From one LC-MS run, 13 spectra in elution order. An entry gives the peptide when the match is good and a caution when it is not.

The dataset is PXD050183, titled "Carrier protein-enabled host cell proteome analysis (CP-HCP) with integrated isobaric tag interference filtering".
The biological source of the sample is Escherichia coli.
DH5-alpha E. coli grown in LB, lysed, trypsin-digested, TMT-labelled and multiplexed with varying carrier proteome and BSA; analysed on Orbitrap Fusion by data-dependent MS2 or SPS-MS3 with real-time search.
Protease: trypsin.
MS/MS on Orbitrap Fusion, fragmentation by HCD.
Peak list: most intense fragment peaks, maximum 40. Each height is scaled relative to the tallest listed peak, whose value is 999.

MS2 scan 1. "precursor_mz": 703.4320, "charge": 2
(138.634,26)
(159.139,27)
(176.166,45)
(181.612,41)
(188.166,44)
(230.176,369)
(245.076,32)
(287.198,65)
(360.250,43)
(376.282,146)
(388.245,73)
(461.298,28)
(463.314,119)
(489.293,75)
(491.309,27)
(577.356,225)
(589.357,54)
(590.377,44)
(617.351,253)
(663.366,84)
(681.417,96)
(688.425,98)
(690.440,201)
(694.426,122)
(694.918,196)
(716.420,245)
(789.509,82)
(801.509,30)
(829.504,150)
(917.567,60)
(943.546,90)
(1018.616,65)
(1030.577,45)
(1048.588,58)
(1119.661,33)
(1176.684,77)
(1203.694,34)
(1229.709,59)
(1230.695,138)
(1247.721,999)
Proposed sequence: [TMT6plex]-GTTQVINSK[TMT6plex], 0.99
Explained peaks: 287.198 is b1 | 360.250 is a2 | 376.282 is y1 | 388.245 is b2 | 461.298 is a3 | 463.314 is y2 | 489.293 is b3 | 577.356 is y3 | 589.357 is a4 | 617.351 is b4 | 688.425 is a5 | 690.440 is y4 | 694.426 is prec-18^2 | 694.918 is prec-17^2 | 716.420 is b5 | 789.509 is y5 | 801.509 is a6 | 829.504 is b6 | 917.567 is y6 | 943.546 is b7 | 1018.616 is y7 | 1030.577 is b8 | 1119.661 is y8

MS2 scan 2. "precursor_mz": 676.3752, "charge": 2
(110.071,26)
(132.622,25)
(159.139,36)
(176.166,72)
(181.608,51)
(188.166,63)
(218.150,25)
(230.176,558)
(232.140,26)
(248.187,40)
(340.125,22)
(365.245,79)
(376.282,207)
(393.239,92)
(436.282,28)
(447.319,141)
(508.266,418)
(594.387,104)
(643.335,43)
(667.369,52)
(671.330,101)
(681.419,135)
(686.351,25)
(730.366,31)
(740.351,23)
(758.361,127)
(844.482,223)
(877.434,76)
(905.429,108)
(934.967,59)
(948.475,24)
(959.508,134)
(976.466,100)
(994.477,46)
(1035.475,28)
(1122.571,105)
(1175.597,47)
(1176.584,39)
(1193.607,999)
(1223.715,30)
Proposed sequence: [TMT6plex]-YDYSFAK[TMT6plex], 0.99
Explained peaks: 365.245 is a1 | 376.282 is y1 | 393.239 is b1 | 447.319 is y2 | 508.266 is b2 | 594.387 is y3 | 643.335 is a3 | 667.369 is prec-18^2 | 671.330 is b3 | 681.419 is y4 | 730.366 is a4 | 740.351 is b4-18 | 758.361 is b4 | 844.482 is y5 | 877.434 is a5 | 905.429 is b5 | 948.475 is a6 | 959.508 is y6 | 976.466 is b6

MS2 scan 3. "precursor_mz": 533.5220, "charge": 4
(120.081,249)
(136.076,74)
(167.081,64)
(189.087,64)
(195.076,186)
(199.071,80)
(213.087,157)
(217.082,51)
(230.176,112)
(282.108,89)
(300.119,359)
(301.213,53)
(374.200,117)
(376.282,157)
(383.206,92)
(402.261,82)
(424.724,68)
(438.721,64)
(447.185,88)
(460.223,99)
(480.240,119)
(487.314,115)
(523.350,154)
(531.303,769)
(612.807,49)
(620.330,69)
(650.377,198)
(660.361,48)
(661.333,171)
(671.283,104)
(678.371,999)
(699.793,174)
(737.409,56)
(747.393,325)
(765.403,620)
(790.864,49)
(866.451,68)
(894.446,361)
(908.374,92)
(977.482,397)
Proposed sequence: [TMT6plex]-GVTYC[Carbamidomethyl]PHC[Carbamidomethyl]DGPLFK[TMT6plex] plus a sodium ion in place of a proton (+21.982 Da), site not determined, 0.90
Explained peaks: 120.081 is imm. F | 136.076 is imm. Y | 376.282 is y1 | 487.314 is b3 | 523.350 is y2 | 612.807 is y8^2 | 650.377 is b4 | 661.333 is y9^2 | 671.283 is b9^2 | 699.793 is b10^2

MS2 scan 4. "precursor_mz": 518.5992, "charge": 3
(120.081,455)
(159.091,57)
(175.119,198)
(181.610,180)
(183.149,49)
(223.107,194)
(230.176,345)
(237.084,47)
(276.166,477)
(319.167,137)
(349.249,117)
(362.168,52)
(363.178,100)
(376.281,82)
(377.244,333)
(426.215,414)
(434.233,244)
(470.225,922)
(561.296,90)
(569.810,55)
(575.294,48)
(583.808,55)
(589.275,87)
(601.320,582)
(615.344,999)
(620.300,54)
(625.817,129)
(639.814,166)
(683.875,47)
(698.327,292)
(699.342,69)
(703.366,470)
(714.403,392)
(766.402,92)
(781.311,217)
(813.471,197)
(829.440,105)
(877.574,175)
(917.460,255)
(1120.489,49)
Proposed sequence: [TMT6plex]-FPNDVDPIETR with a sodium ion in place of a proton (+21.982 Da) (unlocalised), 0.90
Explained peaks: 120.081 is imm. F | 175.119 is y1 | 276.166 is y2 | 426.215 is y7^2 | 589.275 is y10^2 | 615.344 is y5 | 703.366 is b4

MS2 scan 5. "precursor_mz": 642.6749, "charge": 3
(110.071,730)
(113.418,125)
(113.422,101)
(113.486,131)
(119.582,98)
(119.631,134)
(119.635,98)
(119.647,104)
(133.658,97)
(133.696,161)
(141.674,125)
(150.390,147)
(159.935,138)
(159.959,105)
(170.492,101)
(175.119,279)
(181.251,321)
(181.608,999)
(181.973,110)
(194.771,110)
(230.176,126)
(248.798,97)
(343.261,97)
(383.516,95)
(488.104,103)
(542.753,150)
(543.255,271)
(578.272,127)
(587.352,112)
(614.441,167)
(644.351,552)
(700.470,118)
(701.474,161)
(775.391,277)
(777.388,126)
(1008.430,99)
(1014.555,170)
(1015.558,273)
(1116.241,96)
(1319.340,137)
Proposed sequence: [TMT6plex]-IDGEMHGDAALVEAIR, 0.99
Explained peaks: 110.071 is imm. H | 175.119 is y1 | 343.261 is b1 | 542.753 is b8^2 | 578.272 is b9^2 | 587.352 is y5 | 644.351 is b4 | 775.391 is b5 | 1014.555 is y10

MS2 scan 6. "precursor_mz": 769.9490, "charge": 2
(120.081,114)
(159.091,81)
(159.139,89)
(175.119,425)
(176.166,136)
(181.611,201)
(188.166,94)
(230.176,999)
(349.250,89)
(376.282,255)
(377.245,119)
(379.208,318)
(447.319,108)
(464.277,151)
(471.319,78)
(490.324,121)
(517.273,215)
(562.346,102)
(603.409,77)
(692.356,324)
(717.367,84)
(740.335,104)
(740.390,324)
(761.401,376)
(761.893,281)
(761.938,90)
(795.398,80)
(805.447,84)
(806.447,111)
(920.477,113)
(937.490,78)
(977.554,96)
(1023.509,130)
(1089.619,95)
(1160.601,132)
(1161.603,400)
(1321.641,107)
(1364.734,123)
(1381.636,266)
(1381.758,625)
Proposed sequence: [TMT6plex]-FSVNQMINK[TMT6plex], 0.90
Explained peaks: 120.081 is imm. F | 349.250 is a1 | 376.282 is y1 | 377.245 is b1 | 464.277 is b2 | 490.324 is y2 | 603.409 is y3 | 805.447 is b5

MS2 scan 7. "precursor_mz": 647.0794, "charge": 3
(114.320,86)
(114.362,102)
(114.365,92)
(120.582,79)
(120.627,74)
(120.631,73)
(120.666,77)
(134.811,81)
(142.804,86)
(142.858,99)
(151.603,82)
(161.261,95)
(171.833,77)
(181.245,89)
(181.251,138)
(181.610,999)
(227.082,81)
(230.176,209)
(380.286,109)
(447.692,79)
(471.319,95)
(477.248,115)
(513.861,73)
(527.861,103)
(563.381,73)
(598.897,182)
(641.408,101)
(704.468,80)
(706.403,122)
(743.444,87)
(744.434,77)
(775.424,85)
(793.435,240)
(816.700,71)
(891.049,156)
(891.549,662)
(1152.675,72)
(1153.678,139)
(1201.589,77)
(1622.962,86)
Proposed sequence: [TMT6plex]-LSK[TMT6plex]PGIAAPIIGTSR, 0.75
Explained peaks: 471.319 is b5^2 | 527.861 is b6^2 | 563.381 is b7^2 | 598.897 is b8^2 | 641.408 is prec-17^3 | 743.444 is y7 | 1152.675 is y12

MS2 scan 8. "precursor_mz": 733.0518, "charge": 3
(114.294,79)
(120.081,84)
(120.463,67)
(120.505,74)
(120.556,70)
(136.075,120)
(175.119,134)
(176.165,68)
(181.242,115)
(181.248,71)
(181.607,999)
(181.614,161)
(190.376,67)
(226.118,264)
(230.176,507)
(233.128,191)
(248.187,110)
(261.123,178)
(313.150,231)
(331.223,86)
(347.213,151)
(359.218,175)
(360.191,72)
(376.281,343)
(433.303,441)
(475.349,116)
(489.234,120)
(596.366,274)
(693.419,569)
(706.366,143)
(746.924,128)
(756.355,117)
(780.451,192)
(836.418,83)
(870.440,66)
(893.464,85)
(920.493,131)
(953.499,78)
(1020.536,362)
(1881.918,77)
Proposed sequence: IPYVESFPTGTPQSPYGK[TMT6plex], 0.90
Explained peaks: 120.081 is imm. F | 136.075 is imm. Y | 347.213 is y4^2 | 376.281 is y1 | 433.303 is y2 | 489.234 is int(PYVE) | 596.366 is y3 | 693.419 is y4 | 780.451 is y5 | 836.418 is b7

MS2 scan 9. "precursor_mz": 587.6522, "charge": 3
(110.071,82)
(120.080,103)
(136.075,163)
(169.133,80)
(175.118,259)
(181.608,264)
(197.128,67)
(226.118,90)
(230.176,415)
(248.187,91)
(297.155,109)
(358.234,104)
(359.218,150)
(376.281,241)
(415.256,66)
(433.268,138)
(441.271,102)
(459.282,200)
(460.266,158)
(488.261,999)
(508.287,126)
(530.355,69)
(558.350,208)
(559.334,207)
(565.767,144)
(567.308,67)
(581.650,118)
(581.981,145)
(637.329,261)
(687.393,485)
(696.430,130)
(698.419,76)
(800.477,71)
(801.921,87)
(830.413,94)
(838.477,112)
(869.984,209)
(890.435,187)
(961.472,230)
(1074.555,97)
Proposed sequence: [TMT6plex]-GATVELAD[Dehydrated]GVEGYLR, 0.85
Explained peaks: 136.075 is imm. Y | 175.118 is y1 | 508.287 is y4 | 581.650 is prec-18^3 | 581.981 is prec-18^3 M+1 | 637.329 is y5 | 687.393 is b5 | 800.477 is b6 | 890.435 is y8 | 961.472 is y9 | 1074.555 is y10

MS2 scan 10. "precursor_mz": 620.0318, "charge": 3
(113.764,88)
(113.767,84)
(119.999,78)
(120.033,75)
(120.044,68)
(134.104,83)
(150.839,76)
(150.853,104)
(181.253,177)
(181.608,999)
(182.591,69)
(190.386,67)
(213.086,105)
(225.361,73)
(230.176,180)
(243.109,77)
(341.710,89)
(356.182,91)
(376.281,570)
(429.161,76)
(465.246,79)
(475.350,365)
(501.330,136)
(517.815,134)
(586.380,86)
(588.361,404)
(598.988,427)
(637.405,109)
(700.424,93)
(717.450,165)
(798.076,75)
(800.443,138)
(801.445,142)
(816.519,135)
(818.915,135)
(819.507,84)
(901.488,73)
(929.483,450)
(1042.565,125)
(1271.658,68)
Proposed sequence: [TMT6plex]-TGLSPDEIVNQVK[TMT6plex], 0.99
Explained peaks: 243.109 is int(NQ) | 376.281 is y1 | 475.350 is y2 | 501.330 is b3 | 586.380 is y3-17 | 588.361 is b4 | 700.424 is y4-17 | 717.450 is y4 | 800.443 is b6 | 801.445 is b6 M+1 | 816.519 is y5 | 901.488 is a7 | 929.483 is b7 | 1042.565 is b8

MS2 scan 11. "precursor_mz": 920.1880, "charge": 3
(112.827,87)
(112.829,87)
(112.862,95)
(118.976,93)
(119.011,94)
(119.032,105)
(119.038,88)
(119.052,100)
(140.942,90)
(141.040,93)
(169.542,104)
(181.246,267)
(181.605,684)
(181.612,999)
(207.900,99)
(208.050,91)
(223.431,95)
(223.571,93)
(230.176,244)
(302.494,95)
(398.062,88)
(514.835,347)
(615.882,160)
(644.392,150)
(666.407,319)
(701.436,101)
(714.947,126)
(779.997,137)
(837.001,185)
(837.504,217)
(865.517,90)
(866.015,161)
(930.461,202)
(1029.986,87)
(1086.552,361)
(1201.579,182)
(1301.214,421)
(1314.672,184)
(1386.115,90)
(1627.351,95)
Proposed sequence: [TMT6plex]-VINK[TMT6plex]DTTTIIDGVGEEAAIQGR, 0.90
Explained peaks: 514.835 is b5^2 | 615.882 is b7^2 | 666.407 is b8^2 | 837.001 is b11^2 | 837.504 is b11^2 M+1 | 865.517 is b12^2 | 866.015 is b12^2 M+1 | 930.461 is y9 | 1086.552 is y11 | 1201.579 is y12 | 1314.672 is y13

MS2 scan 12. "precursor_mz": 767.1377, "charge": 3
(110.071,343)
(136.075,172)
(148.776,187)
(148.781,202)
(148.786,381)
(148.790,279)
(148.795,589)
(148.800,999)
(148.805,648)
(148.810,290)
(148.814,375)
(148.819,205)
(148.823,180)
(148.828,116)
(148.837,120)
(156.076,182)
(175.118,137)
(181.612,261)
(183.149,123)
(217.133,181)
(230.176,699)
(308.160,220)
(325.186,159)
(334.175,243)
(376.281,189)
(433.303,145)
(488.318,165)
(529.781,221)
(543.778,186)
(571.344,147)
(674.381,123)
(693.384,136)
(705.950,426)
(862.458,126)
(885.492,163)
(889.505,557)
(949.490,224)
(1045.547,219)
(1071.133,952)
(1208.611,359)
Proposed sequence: [TMT6plex]-GLGNIGALAGK[TMT6plex]PVMEGK[TMT6plex], 0.75
Explained peaks: 376.281 is y1 | 433.303 is y2 | 571.344 is b4 | 693.384 is y4 | 705.950 is b11^2 | 889.505 is y6

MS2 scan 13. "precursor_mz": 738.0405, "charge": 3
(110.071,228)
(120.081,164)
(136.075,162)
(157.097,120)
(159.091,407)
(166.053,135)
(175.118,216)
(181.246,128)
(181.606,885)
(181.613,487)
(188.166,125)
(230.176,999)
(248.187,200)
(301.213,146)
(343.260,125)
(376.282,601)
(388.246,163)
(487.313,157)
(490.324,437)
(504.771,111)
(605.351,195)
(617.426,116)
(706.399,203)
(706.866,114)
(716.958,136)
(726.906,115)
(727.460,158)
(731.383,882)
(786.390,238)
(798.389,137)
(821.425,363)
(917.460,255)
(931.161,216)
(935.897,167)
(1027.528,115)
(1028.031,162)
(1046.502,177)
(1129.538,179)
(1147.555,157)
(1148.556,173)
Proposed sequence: [TMT6plex]-ASVEDWETMIDTN[Deamidated]NK[TMT6plex], 0.98
Explained peaks: 159.091 is imm. W | 301.213 is b1 | 376.282 is y1 | 388.246 is b2 | 487.313 is b3 | 490.324 is y2 | 605.351 is y3 | 706.399 is y4 | 731.383 is b5 | 821.425 is y5 | 917.460 is b6 | 1046.502 is b7 | 1129.538 is b8-18 | 1147.555 is b8 | 1148.556 is b8 M+1